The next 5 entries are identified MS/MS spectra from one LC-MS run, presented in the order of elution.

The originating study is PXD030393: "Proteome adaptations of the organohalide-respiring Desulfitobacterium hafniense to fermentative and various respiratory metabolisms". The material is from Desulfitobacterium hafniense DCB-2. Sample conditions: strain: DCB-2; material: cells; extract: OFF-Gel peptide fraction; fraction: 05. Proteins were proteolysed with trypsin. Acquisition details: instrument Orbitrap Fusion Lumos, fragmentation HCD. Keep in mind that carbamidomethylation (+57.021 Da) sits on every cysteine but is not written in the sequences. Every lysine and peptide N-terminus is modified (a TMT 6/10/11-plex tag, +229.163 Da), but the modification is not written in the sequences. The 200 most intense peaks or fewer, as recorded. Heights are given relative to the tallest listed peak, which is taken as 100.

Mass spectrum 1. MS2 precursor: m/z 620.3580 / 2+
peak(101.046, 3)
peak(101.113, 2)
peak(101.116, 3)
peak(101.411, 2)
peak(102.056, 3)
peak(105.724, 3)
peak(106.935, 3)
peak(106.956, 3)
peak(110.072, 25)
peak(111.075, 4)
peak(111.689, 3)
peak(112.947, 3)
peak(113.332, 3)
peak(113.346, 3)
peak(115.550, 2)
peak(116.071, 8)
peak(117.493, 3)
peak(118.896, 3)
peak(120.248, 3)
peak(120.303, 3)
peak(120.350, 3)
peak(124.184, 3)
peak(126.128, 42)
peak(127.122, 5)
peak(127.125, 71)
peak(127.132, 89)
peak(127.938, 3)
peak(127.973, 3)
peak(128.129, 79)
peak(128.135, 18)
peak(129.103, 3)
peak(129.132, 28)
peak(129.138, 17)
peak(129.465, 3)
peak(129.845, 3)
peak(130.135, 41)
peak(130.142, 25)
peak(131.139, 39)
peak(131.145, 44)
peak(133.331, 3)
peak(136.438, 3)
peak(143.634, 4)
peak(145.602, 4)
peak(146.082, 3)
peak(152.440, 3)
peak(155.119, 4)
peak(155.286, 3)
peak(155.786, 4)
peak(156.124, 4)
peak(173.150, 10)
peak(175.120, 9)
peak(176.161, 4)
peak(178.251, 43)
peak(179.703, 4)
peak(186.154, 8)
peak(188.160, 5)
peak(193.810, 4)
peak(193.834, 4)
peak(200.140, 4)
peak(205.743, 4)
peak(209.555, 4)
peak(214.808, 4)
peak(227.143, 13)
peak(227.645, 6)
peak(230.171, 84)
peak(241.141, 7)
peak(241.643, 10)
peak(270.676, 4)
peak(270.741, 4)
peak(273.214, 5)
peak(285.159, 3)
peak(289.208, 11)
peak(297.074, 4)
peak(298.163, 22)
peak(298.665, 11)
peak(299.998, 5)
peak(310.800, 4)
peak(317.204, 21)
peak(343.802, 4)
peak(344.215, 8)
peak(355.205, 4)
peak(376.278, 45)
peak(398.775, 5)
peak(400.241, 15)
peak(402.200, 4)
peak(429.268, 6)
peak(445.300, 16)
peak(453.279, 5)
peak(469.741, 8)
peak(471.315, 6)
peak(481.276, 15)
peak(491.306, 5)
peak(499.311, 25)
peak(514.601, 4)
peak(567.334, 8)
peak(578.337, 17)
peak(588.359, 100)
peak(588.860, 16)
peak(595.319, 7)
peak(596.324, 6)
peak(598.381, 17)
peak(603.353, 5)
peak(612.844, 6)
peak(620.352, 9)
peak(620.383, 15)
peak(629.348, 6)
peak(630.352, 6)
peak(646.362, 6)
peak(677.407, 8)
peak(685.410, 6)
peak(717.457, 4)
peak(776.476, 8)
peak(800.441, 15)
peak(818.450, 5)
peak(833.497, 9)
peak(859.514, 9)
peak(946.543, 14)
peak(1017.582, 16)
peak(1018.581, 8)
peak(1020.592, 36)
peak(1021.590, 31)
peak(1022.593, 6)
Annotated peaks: 376.278 = y1 +K, 491.306 = y2 +D, 578.337 = y3 +S, 677.407 = y4 +V, 776.476 = y5 +V, 317.204 = b1 +S, 859.514 = y6-64, 400.241 = b2-64, 499.311 = b3-64, 598.381 = b4-64, 685.410 = b5-64, 800.441 = b6-64, 289.208 = a1, 588.359 = parent-64^2+, 230.171 = cleaved tag, 126.128 = reporter, 127.122 = reporter, 127.125 = reporter, 127.132 = reporter, 128.129 = reporter, 128.135 = reporter, 129.132 = reporter, 129.138 = reporter, 130.135 = reporter, 130.142 = reporter, 131.139 = reporter, 131.145 = reporter, 588.860 = parent-64^2+ iso1
Sequence: SM[Oxidation]VVSDK (0.90)
PTMs: oxidation on M2; Precursor mass error: +5.5 ppm; Precursor neutral mass: 1238.701 Da; Order not fixed by the main ion series: none

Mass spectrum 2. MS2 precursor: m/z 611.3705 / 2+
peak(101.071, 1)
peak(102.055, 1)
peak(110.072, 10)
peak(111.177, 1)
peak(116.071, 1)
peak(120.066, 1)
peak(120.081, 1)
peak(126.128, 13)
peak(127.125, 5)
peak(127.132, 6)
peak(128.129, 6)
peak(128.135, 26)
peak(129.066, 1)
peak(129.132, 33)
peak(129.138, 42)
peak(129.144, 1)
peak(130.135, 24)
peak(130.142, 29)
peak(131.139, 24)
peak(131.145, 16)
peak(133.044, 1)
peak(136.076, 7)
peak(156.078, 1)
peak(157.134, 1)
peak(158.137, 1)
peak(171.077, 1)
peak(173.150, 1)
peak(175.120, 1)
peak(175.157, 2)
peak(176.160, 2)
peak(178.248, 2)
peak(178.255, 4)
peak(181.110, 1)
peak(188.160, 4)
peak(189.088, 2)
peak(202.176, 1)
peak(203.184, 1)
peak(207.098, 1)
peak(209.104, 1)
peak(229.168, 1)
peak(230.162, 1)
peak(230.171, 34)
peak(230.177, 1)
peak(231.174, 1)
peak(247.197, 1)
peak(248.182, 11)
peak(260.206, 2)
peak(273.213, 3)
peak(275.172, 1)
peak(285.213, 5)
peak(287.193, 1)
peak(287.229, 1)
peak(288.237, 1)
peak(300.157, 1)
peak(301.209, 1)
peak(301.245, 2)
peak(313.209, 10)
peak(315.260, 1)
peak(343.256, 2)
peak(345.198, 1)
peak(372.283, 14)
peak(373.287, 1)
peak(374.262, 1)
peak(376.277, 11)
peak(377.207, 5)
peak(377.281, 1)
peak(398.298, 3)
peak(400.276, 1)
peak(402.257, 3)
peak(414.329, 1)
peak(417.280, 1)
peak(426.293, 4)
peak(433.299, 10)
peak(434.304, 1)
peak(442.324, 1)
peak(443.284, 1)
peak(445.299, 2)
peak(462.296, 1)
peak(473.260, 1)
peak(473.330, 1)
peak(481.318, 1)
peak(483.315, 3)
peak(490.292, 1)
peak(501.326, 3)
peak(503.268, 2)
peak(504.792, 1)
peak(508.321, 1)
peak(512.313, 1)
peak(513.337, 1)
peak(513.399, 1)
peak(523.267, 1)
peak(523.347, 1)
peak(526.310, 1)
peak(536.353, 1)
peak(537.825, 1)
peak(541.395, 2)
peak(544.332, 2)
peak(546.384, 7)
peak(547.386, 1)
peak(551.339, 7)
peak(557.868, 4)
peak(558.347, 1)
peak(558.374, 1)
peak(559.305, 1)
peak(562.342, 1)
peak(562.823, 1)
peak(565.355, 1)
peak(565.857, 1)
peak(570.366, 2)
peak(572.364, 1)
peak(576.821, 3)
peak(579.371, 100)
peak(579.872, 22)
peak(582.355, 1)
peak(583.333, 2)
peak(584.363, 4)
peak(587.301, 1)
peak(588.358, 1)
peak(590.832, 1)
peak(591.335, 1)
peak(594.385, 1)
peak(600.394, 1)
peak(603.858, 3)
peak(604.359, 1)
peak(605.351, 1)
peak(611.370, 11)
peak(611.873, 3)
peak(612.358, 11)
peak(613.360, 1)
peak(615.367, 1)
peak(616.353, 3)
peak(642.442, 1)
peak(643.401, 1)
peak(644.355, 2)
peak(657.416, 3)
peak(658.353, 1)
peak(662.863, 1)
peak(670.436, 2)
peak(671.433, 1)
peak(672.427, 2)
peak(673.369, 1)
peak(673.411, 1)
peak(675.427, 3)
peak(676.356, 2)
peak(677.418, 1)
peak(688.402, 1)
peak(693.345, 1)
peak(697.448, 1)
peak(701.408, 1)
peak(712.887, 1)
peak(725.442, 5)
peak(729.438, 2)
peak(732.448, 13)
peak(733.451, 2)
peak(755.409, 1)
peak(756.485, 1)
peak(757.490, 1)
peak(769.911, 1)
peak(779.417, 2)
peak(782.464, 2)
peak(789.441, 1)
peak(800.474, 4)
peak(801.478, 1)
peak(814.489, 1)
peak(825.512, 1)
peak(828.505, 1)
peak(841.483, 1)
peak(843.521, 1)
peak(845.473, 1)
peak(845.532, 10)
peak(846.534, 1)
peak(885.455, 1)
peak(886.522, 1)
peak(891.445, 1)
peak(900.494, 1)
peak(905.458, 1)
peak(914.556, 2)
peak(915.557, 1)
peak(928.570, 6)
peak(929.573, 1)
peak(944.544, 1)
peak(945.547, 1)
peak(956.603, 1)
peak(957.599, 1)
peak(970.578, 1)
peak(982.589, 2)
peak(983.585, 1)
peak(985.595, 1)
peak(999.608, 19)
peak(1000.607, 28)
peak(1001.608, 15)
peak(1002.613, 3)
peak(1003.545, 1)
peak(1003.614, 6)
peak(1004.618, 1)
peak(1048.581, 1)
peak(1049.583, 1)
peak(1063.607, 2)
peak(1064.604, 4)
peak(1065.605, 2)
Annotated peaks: 376.277 = y1 +K, 433.299 = y2 +G, 546.384 = y3 +I, 675.427 = y4 +E, 732.448 = y5 +G, 845.532 = y6 +I, 377.207 = b1 +M[Oxidation], 490.292 = b2 +I, 676.356 = b4 +GE, 789.441 = b5 +I, 657.416 = y4-18, 828.505 = y6-17, 426.293 = b2-64, 483.315 = b3-64, 612.358 = b4-64, 658.353 = b4-18, 725.442 = b5-64, 782.464 = b6-64, 462.296 = a2, 579.371 = parent-64^2+, 611.370 = parent^2+, 102.055 = E immonium, 230.171 = cleaved tag, 126.128 = reporter, 127.125 = reporter, 127.132 = reporter, 128.129 = reporter, 128.135 = reporter, 129.132 = reporter, 129.138 = reporter, 129.144 = reporter, 130.135 = reporter, 130.142 = reporter, 131.139 = reporter, 131.145 = reporter, 231.174 = cleaved tag iso1, 377.281 = y1 iso1, 434.304 = y2 iso1, 547.386 = y3 iso1, 579.872 = parent-64^2+ iso1, 611.873 = parent^2+ iso1, 613.360 = b4-64 iso1, 733.451 = y5 iso1, 846.534 = y6 iso1
Sequence: M[Oxidation]IGEIGK (0.90)
PTMs: oxidation on M1; Precursor mass error: +4.9 ppm; Precursor neutral mass: 1220.726 Da; Order not fixed by the main ion series: none

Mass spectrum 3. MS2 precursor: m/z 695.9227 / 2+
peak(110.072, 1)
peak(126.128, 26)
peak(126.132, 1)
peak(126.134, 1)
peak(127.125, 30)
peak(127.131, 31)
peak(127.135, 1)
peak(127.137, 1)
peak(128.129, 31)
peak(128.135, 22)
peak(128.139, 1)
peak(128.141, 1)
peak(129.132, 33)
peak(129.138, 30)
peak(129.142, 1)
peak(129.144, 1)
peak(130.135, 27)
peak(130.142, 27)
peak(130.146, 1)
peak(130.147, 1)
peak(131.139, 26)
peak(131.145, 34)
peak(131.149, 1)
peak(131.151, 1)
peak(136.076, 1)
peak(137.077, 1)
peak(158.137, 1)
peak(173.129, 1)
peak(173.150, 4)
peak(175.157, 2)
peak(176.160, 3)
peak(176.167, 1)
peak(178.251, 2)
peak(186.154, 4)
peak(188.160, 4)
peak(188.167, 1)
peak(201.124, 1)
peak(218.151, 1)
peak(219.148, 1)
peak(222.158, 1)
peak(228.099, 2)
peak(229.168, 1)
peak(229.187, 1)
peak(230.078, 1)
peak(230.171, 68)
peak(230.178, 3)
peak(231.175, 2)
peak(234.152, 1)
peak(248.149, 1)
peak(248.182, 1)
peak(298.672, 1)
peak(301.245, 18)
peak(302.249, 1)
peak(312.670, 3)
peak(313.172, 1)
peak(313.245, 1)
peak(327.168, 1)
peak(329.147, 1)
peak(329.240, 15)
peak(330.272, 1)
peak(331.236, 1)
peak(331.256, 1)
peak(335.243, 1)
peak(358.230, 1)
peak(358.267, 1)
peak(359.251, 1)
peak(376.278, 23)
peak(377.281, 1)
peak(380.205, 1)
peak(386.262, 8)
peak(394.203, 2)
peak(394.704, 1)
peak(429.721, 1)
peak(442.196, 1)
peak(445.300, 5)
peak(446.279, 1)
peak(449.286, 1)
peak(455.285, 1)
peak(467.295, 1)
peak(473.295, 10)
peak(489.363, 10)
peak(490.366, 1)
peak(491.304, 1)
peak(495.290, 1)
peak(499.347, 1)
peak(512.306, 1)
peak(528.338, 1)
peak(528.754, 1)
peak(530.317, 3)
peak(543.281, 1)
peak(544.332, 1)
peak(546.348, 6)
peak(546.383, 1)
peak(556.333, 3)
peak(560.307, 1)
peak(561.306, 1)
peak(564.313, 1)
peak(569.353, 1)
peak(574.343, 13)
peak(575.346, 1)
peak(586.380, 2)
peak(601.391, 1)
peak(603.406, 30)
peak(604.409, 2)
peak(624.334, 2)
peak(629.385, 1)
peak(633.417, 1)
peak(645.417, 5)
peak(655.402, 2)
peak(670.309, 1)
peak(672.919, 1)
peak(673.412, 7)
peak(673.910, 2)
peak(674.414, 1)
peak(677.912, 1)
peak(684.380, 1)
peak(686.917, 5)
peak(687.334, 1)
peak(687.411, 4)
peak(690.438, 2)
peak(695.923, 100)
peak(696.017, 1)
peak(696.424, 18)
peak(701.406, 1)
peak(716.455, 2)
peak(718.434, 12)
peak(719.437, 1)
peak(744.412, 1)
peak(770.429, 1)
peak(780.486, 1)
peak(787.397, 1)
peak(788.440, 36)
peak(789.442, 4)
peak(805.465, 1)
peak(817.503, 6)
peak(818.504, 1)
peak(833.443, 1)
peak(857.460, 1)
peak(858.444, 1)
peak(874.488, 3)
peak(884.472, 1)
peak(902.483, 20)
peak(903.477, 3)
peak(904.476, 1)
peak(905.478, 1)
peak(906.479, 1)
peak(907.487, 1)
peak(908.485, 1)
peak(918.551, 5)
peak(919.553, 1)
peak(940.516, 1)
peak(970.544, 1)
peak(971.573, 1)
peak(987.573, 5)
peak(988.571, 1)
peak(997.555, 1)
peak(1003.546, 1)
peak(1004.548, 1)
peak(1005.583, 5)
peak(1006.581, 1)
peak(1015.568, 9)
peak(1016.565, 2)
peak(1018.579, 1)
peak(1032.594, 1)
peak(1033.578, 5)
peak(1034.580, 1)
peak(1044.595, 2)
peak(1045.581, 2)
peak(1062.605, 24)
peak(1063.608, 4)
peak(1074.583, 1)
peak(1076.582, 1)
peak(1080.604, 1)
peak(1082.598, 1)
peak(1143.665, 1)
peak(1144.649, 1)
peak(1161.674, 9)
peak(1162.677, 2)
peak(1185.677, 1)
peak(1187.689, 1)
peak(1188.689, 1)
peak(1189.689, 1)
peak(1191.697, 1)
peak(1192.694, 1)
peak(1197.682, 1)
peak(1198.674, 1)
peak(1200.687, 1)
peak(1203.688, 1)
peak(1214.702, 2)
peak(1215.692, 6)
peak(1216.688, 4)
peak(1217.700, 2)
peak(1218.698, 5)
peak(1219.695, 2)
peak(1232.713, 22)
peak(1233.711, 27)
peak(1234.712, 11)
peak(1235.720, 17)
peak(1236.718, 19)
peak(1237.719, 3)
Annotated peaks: 376.278 = y1 +K, 489.363 = y2 +L, 603.406 = y3 +N, 718.434 = y4 +D, 817.503 = y5 +V, 918.551 = y6 +T, 1005.583 = y7 +S, 1062.605 = y8 +G, 329.240 = b1 +V, 386.262 = b2 +G, 473.295 = b3 +S, 574.343 = b4 +T, 673.412 = b5 +V, 788.440 = b6 +D, 902.483 = b7 +N, 1015.568 = b8 +L, 359.251 = y1-17, 586.380 = y3-17, 701.406 = y4-17, 987.573 = y7-18, 1044.595 = y8-18, 1045.581 = y8-17, 455.285 = b3-18, 556.333 = b4-18, 655.402 = b5-18, 770.429 = b6-18, 884.472 = b7-18, 997.555 = b8-18, 301.245 = a1, 358.267 = a2, 445.300 = a3, 546.348 = a4, 645.417 = a5, 874.488 = a7, 686.917 = parent-18^2+, 695.923 = parent^2+, 173.129 = int. TV-28, 201.124 = int. TV, 230.078 = int. DN, 329.147 = int. VDN, 230.171 = cleaved tag, 126.128 = reporter, 126.132 = reporter, 126.134 = reporter, 127.125 = reporter, 127.131 = reporter, 127.135 = reporter, 127.137 = reporter, 128.129 = reporter, 128.135 = reporter, 128.139 = reporter, 128.141 = reporter, 129.132 = reporter, 129.138 = reporter, 129.142 = reporter, 129.144 = reporter, 130.135 = reporter, 130.142 = reporter, 130.146 = reporter, 130.147 = reporter, 131.139 = reporter, 131.145 = reporter, 131.149 = reporter, 131.151 = reporter, 231.175 = cleaved tag iso1, 302.249 = a1 iso1, 377.281 = y1 iso1, 490.366 = y2 iso1, 575.346 = b4 iso1, 604.409 = y3 iso1, 674.414 = b5 iso1, 696.424 = parent^2+ iso1, 719.437 = y4 iso1, 789.442 = b6 iso1, 818.504 = y5 iso1, 919.553 = y6 iso1, 988.571 = y7-18 iso1, 1006.581 = y7 iso1, 1016.565 = b8 iso1, 1063.608 = y8 iso1
Sequence: VGSTVDNLK (0.99)
PTMs: only the fixed ones; Precursor mass error: +5.4 ppm; Precursor neutral mass: 1389.831 Da; Order not fixed by the main ion series: none

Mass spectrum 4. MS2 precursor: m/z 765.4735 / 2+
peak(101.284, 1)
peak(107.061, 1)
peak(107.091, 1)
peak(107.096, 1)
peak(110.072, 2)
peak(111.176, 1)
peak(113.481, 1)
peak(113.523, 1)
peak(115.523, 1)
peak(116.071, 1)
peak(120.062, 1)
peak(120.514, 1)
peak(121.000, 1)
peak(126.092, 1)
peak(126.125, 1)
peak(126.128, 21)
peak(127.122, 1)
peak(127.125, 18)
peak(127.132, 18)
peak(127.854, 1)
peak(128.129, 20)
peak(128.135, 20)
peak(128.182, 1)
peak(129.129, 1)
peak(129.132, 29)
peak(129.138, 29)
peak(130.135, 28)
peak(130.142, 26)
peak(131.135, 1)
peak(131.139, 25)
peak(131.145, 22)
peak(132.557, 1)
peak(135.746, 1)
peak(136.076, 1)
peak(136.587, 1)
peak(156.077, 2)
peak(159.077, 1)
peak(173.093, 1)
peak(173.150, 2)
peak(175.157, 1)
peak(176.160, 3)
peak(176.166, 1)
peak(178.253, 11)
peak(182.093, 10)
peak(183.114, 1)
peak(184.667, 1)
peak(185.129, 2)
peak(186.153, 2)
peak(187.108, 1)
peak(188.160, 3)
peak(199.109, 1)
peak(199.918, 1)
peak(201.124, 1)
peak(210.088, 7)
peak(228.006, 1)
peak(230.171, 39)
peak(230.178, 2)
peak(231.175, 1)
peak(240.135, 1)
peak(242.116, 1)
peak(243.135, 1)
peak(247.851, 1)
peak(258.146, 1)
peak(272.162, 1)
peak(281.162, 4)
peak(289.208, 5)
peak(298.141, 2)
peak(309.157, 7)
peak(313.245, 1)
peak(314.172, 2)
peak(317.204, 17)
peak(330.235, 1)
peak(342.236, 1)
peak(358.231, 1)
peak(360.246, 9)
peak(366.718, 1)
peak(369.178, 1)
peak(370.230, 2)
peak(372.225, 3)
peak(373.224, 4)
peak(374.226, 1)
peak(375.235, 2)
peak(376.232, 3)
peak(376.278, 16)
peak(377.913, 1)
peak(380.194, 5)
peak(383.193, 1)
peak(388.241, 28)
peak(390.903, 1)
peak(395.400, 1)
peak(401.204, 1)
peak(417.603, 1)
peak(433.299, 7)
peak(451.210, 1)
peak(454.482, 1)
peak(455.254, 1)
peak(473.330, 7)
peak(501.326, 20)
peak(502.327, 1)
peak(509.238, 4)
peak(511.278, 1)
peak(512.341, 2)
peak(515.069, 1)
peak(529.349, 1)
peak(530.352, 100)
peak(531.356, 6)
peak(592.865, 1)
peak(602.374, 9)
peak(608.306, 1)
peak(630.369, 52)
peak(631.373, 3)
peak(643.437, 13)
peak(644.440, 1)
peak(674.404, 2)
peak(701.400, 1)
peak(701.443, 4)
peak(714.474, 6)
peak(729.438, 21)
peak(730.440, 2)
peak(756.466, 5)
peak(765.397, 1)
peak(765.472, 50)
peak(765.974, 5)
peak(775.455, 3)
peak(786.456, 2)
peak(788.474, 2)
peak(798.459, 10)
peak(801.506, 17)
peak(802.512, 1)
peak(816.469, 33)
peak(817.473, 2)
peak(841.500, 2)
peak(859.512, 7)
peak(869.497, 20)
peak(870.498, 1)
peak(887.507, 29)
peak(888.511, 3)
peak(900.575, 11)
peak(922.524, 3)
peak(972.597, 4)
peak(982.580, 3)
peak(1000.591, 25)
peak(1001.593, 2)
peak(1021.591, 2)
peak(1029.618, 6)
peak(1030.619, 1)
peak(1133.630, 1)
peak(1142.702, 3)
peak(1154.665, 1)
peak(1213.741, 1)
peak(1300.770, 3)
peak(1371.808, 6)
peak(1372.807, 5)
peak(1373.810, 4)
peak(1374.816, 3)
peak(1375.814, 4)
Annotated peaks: 376.278 = y1 +K, 433.299 = y2 +G, 530.352 = y3 +P, 643.437 = y4 +L, 714.474 = y5 +A, 801.506 = y6 +S, 900.575 = y7 +V, 1029.618 = y8 +E, 1142.702 = y9 +L, 1213.741 = y10 +A, 317.204 = b1 +S, 388.241 = b2 +A, 501.326 = b3 +L, 630.369 = b4 +E, 729.438 = b5 +V, 816.469 = b6 +S, 887.507 = b7 +A, 1000.591 = b8 +L, 1154.665 = b10 +PG, 512.341 = y3-18, 370.230 = b2-18, 798.459 = b6-18, 869.497 = b7-18, 982.580 = b8-18, 289.208 = a1, 360.246 = a2, 473.330 = a3, 602.374 = a4, 701.443 = a5, 788.474 = a6, 859.512 = a7, 972.597 = a8, 756.466 = parent-18^2+, 765.472 = parent^2+, 159.077 = int. SA, 185.129 = int. AL, 187.108 = int. VS, 240.135 = int. VSA-18, 243.135 = int. LE, 258.146 = int. VSA, 272.162 = int. SAL, 314.172 = int. ALE, 230.171 = cleaved tag, 126.125 = reporter, 126.128 = reporter, 127.122 = reporter, 127.125 = reporter, 127.132 = reporter, 128.129 = reporter, 128.135 = reporter, 129.129 = reporter, 129.132 = reporter, 129.138 = reporter, 130.135 = reporter, 130.142 = reporter, 131.135 = reporter, 131.139 = reporter, 131.145 = reporter, 231.175 = cleaved tag iso1, 502.327 = b3 iso1, 531.356 = y3 iso1, 631.373 = b4 iso1, 644.440 = y4 iso1, 730.440 = b5 iso1, 765.974 = parent^2+ iso1, 802.512 = y6 iso1, 817.473 = b6 iso1, 870.498 = b7-18 iso1, 888.511 = b7 iso1, 1001.593 = b8 iso1, 1030.619 = y8 iso1
Sequence: SALEVSALPGK (0.99)
PTMs: only the fixed ones; Precursor mass error: +6.1 ppm; Precursor neutral mass: 1528.932 Da; Order not fixed by the main ion series: none

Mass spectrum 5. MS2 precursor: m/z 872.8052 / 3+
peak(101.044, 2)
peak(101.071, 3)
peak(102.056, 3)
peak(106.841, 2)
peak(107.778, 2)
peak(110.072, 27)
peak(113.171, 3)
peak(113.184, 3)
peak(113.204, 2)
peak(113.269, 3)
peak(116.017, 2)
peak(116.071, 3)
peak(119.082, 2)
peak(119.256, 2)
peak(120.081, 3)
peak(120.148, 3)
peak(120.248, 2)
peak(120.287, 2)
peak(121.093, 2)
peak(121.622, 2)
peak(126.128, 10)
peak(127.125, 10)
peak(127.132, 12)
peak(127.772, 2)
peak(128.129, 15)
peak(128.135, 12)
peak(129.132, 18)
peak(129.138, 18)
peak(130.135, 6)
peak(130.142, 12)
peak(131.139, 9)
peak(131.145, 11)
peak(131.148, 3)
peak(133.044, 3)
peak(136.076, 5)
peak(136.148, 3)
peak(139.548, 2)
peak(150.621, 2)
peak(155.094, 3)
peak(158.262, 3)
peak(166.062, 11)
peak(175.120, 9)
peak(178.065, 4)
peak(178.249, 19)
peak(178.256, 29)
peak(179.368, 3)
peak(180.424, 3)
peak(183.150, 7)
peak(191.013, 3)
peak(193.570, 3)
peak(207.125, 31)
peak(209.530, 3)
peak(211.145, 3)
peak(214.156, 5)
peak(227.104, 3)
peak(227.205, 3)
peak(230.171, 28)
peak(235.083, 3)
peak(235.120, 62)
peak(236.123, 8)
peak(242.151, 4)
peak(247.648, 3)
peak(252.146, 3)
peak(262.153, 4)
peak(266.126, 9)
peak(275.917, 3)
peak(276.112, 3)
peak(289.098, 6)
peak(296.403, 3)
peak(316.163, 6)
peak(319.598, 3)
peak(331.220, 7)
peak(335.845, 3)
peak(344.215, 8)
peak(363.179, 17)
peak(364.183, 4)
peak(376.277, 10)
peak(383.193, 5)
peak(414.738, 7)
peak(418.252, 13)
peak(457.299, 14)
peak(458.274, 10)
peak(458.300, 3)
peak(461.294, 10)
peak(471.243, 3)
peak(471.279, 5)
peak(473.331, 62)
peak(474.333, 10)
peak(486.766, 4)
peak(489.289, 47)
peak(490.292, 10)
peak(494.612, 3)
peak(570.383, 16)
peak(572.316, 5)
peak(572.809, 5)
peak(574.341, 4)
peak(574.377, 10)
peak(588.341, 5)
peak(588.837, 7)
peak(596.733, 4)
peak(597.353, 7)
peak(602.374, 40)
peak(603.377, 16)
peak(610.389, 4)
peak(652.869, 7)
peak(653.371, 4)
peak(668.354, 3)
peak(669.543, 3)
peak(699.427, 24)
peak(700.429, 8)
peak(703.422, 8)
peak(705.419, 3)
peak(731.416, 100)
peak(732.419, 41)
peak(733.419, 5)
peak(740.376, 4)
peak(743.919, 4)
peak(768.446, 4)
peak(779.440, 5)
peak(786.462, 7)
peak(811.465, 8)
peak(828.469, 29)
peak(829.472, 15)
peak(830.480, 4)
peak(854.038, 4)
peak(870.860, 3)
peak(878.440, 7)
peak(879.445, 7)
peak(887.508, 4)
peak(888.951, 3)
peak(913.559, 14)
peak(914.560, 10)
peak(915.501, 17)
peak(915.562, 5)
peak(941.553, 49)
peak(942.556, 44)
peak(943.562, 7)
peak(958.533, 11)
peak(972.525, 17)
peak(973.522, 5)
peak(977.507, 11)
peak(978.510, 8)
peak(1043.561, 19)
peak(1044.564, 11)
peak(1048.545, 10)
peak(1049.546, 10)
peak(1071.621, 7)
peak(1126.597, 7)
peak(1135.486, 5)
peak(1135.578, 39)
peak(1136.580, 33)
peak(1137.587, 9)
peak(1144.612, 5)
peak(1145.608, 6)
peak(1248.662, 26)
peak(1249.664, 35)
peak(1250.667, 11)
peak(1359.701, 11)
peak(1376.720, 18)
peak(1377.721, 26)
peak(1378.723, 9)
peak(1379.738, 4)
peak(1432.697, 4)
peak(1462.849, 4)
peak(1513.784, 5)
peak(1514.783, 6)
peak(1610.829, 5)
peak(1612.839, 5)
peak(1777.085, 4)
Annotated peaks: 376.277 = y1 +K, 473.331 = y2 +P, 610.389 = y3 +H, 811.465 = y5 +SN, 958.533 = y6 +F, 1071.621 = y7 +I, 344.215 = b1 +N, 457.299 = b2 +L, 570.383 = b3 +I, 699.427 = b4 +E, 786.462 = b5 +S, 915.501 = b6 +E, 972.525 = b7 +G, 1043.561 = b8 +A, 1144.612 = b9 +T, 1432.697 = b11 +CQ, 768.446 = b5-18, 1126.597 = b9-18, 887.508 = a6, 101.071 = Q immonium, 102.056 = E immonium, 110.072 = H immonium, 120.081 = F immonium, 133.044 = C(cam) immonium, 230.171 = cleaved tag, 126.128 = reporter, 127.125 = reporter, 127.132 = reporter, 128.129 = reporter, 128.135 = reporter, 129.132 = reporter, 129.138 = reporter, 130.135 = reporter, 130.142 = reporter, 131.139 = reporter, 131.145 = reporter, 131.148 = reporter, 458.300 = b2 iso1, 474.333 = y2 iso1, 700.429 = b4 iso1, 973.522 = b7 iso1, 1044.564 = b8 iso1, 1145.608 = b9 iso1
Sequence: NLIESEGATCQIIFSNHPK (0.99)
PTMs: only the fixed ones; Precursor mass error: +5.9 ppm; Precursor neutral mass: 2615.394 Da; Order not fixed by the main ion series: C10-Q11, S15-N16